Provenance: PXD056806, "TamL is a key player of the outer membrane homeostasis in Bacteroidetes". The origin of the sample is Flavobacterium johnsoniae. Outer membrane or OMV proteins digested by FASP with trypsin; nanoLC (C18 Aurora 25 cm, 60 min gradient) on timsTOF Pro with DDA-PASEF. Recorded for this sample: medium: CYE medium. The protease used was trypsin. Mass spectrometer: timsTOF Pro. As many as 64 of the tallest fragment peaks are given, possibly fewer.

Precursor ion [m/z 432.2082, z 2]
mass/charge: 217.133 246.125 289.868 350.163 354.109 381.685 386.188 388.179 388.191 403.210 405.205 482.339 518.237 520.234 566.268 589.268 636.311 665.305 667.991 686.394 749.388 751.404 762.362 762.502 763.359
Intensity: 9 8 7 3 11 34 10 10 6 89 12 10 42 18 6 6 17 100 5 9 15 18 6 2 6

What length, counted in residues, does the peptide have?
7 residues.

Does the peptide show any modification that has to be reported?
No modifications to list.

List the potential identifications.
1. TPFDPMR - 0.99

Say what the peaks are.
* 665.305 = y5
* 403.210 = y3
* 518.237 = y4
* 381.685 = y6++
* 386.188 = y3-NH3
* 762.362 = y6